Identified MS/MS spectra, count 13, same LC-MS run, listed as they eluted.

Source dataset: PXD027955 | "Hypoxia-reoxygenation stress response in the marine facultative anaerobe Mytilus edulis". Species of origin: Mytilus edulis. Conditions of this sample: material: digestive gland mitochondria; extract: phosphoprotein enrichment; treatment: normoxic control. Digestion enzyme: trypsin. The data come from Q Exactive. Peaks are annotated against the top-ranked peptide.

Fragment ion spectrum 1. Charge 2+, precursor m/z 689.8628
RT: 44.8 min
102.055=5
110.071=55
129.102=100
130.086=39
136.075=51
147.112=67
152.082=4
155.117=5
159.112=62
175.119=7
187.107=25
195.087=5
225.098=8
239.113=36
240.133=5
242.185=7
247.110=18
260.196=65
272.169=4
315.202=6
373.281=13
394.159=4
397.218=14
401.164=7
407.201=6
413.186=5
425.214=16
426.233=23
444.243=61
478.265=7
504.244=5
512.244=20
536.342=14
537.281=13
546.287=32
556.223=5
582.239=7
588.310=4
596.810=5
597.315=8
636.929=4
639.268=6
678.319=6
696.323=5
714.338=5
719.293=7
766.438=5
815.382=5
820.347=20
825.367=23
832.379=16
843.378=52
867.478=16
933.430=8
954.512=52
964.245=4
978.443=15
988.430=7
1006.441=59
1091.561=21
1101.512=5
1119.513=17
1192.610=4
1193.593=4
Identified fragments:
147.112  y1 +K
260.196  y2 +L
373.281  y3 +I
536.342  y4 +Y
766.438  y6 +TE
867.478  y7 +T
954.512  y8 +S
1091.561  y9 +H
546.287  y9^2
1192.610  y10 +T
596.810  y10^2
187.107  b2 +SV
425.214  b4 +TH
512.244  b5 +S
714.338  b7 +TT
843.378  b8 +E
1006.441  b9 +Y
1119.513  b10 +I
129.102  y1-18
130.086  y1-17
242.185  y2-18
537.281  y9-18^2
407.201  b4-18
696.323  b7-18
825.367  b8-18
413.186  b8-18^2
988.430  b9-18
1101.512  b10-18
159.112  a2
397.218  a4
815.382  a8
978.443  a9
225.098  internal HS
239.113  internal TH
394.159  internal TEY
102.055  immonium E
110.071  immonium H
136.075  immonium Y
Top hit: SVTHSTTEYILK [very high, 99%]
PTMs: none
Calculated monoisotopic mass: 1377.7140 Da
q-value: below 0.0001
Taxon: Mytilus edulis

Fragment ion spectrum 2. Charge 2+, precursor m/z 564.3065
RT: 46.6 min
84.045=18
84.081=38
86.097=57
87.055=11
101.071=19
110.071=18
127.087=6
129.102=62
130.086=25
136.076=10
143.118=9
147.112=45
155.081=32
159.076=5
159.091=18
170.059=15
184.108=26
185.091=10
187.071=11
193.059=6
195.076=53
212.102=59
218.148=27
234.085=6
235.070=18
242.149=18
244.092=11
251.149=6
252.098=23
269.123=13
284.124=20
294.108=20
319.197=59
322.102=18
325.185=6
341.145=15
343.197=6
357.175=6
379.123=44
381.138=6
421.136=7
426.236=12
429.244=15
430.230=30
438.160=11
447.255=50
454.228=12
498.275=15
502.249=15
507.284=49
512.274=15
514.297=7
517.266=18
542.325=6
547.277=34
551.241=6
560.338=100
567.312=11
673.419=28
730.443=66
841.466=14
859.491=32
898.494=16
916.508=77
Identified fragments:
147.112  y1 +K
218.148  y2 +A
319.197  y3 +T
447.255  y4 +Q
560.338  y5 +I
673.419  y6 +I
730.443  y7 +G
859.491  y8 +E
916.508  y9 +G
507.284  y10^2 +P
212.102  b2 +NP
269.123  b3 +G
129.102  y1-18
130.086  y1-17
429.244  y4-18
430.230  y4-17
542.325  y5-18
898.494  y9-18
498.275  y10-18^2
195.076  b2-17
252.098  b3-17
381.138  b4-17
438.160  b5-17
551.241  b6-17
87.055  a1
184.108  a2
127.087  internal PG-28
155.081  internal PG
159.076  internal GE-28
187.071  internal GE
242.149  internal IQ
244.092  internal GEG
284.124  internal PGE
325.185  internal IQT-18
341.145  internal PGEG
343.197  internal IQT
357.175  internal GEGI
454.228  internal PGEGI
567.312  internal PGEGII
84.045  immonium E-18
84.081  immonium K-17
86.097  immonium L/I
101.071  immonium Q
Top hit: NPGEGIIQTAK [very high, 99%]
PTMs: none
Calculated monoisotopic mass: 1126.5982 Da
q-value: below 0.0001
Taxon: Mytilus edulis

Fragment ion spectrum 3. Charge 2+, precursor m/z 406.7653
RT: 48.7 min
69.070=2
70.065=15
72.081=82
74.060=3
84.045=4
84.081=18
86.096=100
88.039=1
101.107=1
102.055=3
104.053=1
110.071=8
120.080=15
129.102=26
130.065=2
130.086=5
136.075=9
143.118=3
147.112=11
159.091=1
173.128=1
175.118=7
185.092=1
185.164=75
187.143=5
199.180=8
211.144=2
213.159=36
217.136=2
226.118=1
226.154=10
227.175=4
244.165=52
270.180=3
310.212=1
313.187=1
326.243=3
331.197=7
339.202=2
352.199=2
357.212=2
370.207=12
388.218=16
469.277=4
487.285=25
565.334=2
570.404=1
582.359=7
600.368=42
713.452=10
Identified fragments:
147.112  y1 +K
244.165  y2 +P
331.197  y3 +S
388.218  y4 +G
487.285  y5 +V
600.368  y6 +L
713.452  y7 +L
213.159  b2 +VL
326.243  b3 +L
129.102  y1-18
130.086  y1-17
226.154  y2-18
313.187  y3-18
370.207  y4-18
469.277  y5-18
582.359  y6-18
185.164  a2
185.092  internal SP
199.180  internal LL-28
227.175  internal LL
270.180  internal LVG
357.212  internal LVGS
70.065  immonium P
72.081  immonium V
84.081  immonium K-17
86.096  immonium L/I
101.107  immonium K
Top hit: VLLVGSPK [very high, 99%]
PTMs: none
Calculated monoisotopic mass: 811.5167 Da
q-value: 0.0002
Taxon: Mytilus edulis

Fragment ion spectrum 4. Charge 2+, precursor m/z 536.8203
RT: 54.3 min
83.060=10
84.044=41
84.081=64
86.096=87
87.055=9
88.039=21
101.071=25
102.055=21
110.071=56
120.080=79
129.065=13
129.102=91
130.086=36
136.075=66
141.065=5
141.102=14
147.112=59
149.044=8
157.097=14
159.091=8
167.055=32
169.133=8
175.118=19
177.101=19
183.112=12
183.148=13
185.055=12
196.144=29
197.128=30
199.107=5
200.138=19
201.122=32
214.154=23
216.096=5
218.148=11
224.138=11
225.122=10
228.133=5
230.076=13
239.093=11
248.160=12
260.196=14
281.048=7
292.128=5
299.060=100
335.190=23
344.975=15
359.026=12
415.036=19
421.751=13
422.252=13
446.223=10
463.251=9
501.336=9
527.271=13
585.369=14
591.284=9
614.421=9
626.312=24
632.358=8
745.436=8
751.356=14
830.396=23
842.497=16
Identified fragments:
147.112  y1 +K
218.148  y2 +A
501.336  y5 +ALV
614.421  y6 +L
157.097  b2 +VG
130.086  y1-17
200.138  y2-18
201.122  y2-17
626.312  b7-17
129.102  a2
84.044  immonium Q-17
84.081  immonium K-17
86.096  immonium L/I
101.071  immonium Q
Top hit: VGSSQLALVAK [very high, 99%]
PTMs: none
Calculated monoisotopic mass: 1071.6288 Da
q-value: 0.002
Taxon: Mytilus edulis

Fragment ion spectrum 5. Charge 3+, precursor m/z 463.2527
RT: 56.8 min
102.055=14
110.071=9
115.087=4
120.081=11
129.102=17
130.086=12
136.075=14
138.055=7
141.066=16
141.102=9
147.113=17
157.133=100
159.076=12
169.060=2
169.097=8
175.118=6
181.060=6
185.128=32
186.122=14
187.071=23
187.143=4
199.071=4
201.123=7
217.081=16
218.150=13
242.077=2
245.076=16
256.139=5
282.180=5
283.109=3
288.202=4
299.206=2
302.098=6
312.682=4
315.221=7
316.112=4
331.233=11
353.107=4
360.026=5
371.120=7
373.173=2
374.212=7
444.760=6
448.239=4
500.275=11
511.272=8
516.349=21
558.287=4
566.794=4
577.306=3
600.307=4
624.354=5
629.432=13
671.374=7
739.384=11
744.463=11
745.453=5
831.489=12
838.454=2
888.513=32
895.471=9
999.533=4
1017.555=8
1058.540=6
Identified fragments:
147.113  y1 +K
888.513  y7
444.760  y7^2
1017.555  y8 +E
566.794  y9^2 +D
185.128  b2 +AI
129.102  y1-18
130.086  y1-17
500.275  y8-18^2
558.287  y9-17^2
157.133  a2
316.112  internal ADE
102.055  immonium E
Top hit: AIADEEEKKVQK [high, 90%]
PTMs: none
Calculated monoisotopic mass: 1386.7355 Da
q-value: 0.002

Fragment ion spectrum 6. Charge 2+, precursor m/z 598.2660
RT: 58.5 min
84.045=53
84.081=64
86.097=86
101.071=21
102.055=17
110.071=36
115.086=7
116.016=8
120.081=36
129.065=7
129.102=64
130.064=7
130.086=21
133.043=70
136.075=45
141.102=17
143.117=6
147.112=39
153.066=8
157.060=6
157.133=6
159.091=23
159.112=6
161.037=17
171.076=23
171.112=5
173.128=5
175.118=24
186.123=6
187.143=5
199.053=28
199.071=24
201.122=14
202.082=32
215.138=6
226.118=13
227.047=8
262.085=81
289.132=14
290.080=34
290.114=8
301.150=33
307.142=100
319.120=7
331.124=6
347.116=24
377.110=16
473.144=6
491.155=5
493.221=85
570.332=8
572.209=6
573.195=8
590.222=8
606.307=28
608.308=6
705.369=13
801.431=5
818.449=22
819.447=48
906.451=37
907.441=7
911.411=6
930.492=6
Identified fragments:
147.112  y1 +K
307.142  y2 +C[Carbamidomethyl]
493.221  y3 +W
606.307  y4 +I
705.369  y5 +V
906.451  y7 +SN
290.080  b2 +C[Carbamidomethyl]E
377.110  b3 +S
491.155  b4 +N
590.222  b5 +V
129.102  y1-18
130.086  y1-17
289.132  y2-18
290.114  y2-17
473.144  b4-18
572.209  b5-18
573.195  b5-17
133.043  a1
262.085  a2
202.082  internal SN
301.150  internal SNV
319.120  internal WC[Carbamidomethyl]-28
331.124  internal ESN
347.116  internal WC[Carbamidomethyl]
84.045  immonium E-18
84.081  immonium K-17
86.097  immonium L/I
102.055  immonium E
159.091  immonium W
Top hit: C[Carbamidomethyl]ESNVIWC[Carbamidomethyl]K [very high, 99%]
PTMs: carbamidomethylation on C1 and carbamidomethylation on C8
Calculated monoisotopic mass: 1194.5162 Da
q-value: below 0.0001
Taxon: Mytilus edulis

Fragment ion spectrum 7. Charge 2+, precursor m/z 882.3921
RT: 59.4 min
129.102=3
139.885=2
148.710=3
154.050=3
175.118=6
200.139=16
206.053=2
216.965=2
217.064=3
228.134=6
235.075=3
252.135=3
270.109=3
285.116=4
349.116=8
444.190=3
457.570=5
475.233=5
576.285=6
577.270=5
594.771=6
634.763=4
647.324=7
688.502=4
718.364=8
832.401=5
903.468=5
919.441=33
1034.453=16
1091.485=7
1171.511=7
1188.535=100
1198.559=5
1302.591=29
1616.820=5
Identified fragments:
175.118  y1 +R
475.233  y3 +NW
576.285  y4 +T
647.324  y5 +A
718.364  y6 +A
832.401  y7 +N
919.441  y8 +S
1034.453  y9 +D
1091.485  y10 +G
1188.535  y11 +P
594.771  y11^2
1302.591  y12 +N
228.134  b2 +NL
1171.511  y11-17
444.190  b4-18
200.139  a2
217.064  internal SM[Oxidation]-18
235.075  internal SM[Oxidation]
270.109  internal PGD
349.116  internal SM[Oxidation]N
Top hit: NLSM[Oxidation]NPGDSNAATNWR [very high, 99%]
PTMs: oxidation on M4
Calculated monoisotopic mass: 1762.7693 Da
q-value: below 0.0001
Taxon: Mytilus edulis

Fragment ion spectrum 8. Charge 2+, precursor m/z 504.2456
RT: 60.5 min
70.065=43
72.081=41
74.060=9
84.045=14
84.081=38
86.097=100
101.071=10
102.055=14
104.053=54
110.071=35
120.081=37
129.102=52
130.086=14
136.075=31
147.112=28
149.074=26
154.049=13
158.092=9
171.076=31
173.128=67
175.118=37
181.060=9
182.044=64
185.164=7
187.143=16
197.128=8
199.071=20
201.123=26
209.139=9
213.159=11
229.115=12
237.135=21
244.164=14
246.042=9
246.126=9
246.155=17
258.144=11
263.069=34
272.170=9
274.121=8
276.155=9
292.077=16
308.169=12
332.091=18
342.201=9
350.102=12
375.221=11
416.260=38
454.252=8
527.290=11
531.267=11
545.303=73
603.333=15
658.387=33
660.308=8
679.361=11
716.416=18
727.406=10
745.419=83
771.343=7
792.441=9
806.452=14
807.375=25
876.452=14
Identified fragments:
175.118  y1 +R
246.155  y2 +A
416.260  y4 +GL
545.303  y5 +E
658.387  y6 +I
745.419  y7 +S
263.069  b2 +DM[Oxidation]
350.102  b3 +S
158.092  y1-17
527.290  y5-18
727.406  y7-18
199.071  b2-64
332.091  b3-18
84.045  immonium E-18
86.097  immonium L/I
102.055  immonium E
104.053  immonium M
Top hit: DM[Oxidation]SIEGLAR [very high, 99%]
PTMs: oxidation on M2
Calculated monoisotopic mass: 1006.4753 Da
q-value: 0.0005
Taxon: Mytilus edulis

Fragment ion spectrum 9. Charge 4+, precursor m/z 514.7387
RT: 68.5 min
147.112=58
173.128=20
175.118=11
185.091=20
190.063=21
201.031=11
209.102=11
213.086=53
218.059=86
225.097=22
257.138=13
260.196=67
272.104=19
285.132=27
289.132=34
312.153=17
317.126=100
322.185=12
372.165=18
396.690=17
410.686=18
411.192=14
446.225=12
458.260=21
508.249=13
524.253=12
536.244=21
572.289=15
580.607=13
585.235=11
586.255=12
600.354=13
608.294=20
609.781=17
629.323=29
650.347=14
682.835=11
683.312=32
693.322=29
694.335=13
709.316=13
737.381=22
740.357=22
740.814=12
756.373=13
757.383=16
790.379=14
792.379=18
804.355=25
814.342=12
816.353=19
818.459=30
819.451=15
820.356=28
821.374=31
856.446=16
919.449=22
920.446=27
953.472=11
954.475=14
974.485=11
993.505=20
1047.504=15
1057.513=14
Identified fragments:
147.112  y1 +K
260.196  y2 +I
693.322  y6
821.374  y7 +Q
411.192  y7^2
920.446  y8 +V
1057.513  y9 +H
580.607  y15^3
218.059  b2 +C[Carbamidomethyl]G
317.126  b3 +V
458.260  y4-64
629.323  y6-64
757.383  y7-64
804.355  y7-17
856.446  y8-64
993.505  y9-64
190.063  a2
289.132  a3
312.153  internal VPD
372.165  internal SHF
536.244  internal PDVSH
683.312  internal PDVSHF
Top hit: C[Carbamidomethyl]GVPDVSHFHVQGNM[Oxidation]DIK [high, 90%]
PTMs: carbamidomethylation on C1 and oxidation on M15
Calculated monoisotopic mass: 2054.9302 Da
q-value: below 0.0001

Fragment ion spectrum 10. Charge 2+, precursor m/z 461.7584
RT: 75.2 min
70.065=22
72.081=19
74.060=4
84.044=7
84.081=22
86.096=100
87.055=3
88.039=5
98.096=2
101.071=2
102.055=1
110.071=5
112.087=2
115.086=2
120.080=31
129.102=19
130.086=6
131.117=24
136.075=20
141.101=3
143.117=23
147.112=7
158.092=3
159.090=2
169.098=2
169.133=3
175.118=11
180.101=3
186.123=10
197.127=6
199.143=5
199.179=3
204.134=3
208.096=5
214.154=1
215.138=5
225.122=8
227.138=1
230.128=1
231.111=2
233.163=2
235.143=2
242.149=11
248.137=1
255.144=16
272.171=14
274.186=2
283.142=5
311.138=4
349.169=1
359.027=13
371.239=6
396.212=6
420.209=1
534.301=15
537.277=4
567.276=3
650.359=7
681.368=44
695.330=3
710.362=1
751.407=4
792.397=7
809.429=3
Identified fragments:
175.118  y1 +R
272.171  y2 +P
371.239  y3 +V
534.301  y4 +Y
681.368  y5 +F
809.429  y6 +Q
242.149  b2 +LQ
158.092  y1-17
255.144  y2-17
792.397  y6-17
225.122  b2-17
214.154  a2
169.133  internal VP-28
197.127  internal VP
283.142  internal FY-28
311.138  internal FY
70.065  immonium P
72.081  immonium V
84.044  immonium Q-17
86.096  immonium L/I
101.071  immonium Q
112.087  immonium R-17
120.080  immonium F
136.075  immonium Y
Top hit: LQFYVPR [very high, 99%]
PTMs: none
Calculated monoisotopic mass: 921.5072 Da
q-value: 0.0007

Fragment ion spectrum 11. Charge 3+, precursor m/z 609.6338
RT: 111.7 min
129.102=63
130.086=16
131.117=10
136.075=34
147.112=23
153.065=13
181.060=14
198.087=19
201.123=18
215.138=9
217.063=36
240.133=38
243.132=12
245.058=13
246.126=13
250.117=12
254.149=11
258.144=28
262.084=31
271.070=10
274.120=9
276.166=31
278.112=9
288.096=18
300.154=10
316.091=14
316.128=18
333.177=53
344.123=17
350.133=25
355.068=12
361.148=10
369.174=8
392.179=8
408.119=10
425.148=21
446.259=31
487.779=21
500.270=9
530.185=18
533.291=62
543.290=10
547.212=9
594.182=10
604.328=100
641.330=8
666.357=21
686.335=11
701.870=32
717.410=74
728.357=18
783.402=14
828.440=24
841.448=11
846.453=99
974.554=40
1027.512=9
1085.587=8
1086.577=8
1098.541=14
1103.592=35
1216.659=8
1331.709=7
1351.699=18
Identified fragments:
147.112  y1 +K
333.177  y3 +GE
446.259  y4 +L
533.291  y5 +S
604.328  y6 +A
717.410  y7 +I
846.453  y8 +E
974.554  y9 +K
487.779  y9^2
1103.592  y10 +E
1331.709  y12 +DI
666.357  y12^2
701.870  y13^2 +A
783.402  y14^2 +Y
262.084  b2 +M[Oxidation]N
425.148  b3 +Y
129.102  y1-18
130.086  y1-17
258.144  y2-18
828.440  y8-18
1085.587  y10-18
543.290  y10-18^2
198.087  b2-64
245.058  b2-17
361.148  b3-64
408.119  b3-17
547.212  b5-64
594.182  b5-17
201.123  internal SL
215.138  internal IE-28
243.132  internal IE
250.117  internal NY-28
278.112  internal NY
300.154  internal ADI
350.133  internal YAD
500.270  internal IEKE
136.075  immonium Y
Top hit: M[Oxidation]NYADIEKEIASLGEK [very high, 99%]
PTMs: oxidation on M1
Calculated monoisotopic mass: 1825.8768 Da
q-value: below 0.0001
Taxon: Mytilus edulis

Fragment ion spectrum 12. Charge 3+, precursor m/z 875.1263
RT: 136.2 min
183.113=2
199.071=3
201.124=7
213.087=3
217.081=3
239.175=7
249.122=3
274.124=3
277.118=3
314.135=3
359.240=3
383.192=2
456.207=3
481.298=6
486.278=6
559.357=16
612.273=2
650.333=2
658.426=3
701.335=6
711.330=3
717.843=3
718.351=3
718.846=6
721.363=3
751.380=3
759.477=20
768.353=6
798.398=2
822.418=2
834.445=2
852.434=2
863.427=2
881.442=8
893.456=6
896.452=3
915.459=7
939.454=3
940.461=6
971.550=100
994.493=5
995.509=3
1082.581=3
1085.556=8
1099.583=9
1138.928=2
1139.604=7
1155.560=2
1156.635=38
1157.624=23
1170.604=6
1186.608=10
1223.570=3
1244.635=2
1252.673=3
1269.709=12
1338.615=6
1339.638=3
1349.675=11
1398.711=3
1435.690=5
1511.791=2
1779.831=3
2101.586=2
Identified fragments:
359.240  y3 +IAR
559.357  y5 +SI
658.426  y6 +V
759.477  y7 +T
971.550  y9 +PD
486.278  y9^2
1156.635  y11 +GQ
1269.709  y12 +L
201.124  b2 +VT
711.330  b6
768.353  b7 +G
881.442  b8 +I
1082.581  y10-17
1139.604  y11-17
1252.673  y12-17
183.113  b2-18
863.427  b8-18
1223.570  b12-18
199.071  internal ES-18
213.087  internal PD
217.081  internal ES
249.122  internal TF
277.118  internal FE
314.135  internal PDT
Top hit: VTFEYAGISGESLLGQPDTVSIIAR [high, 90%]
PTMs: none
Calculated monoisotopic mass: 2622.3541 Da
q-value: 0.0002
Taxon: Mytilus edulis

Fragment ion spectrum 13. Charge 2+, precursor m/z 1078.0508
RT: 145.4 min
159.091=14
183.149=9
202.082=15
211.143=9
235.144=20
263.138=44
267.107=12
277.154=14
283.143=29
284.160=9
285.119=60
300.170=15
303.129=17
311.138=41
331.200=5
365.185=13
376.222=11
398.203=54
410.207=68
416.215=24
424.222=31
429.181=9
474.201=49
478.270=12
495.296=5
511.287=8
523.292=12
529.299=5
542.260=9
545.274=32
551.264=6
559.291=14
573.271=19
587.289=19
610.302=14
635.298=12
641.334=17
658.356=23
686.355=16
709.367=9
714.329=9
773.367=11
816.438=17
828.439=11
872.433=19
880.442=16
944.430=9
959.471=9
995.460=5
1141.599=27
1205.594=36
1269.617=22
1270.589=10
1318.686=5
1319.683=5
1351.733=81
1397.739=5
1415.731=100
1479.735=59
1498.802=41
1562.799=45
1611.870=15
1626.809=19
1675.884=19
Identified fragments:
944.430  y7
1269.617  y10 +PID
635.298  y10^2
1479.735  y12 +PL
1626.809  y13 +F
202.082  b2 +NS
303.129  b3 +T
416.215  b4 +I
529.299  b5 +I
995.460  y8-64
1205.594  y10-64
1318.686  y11-64
1415.731  y12-64
1562.799  y13-64
1675.884  y14-64
285.119  b3-18
398.203  b4-18
511.287  b5-18
658.356  b6-18
1319.683  y11-64 isotope
Top hit: NSTIIFPLPIDLM[Oxidation]QSFM[Oxidation]R [high, 90%]
PTMs: oxidation on M13 and oxidation on M17
Calculated monoisotopic mass: 2154.0853 Da
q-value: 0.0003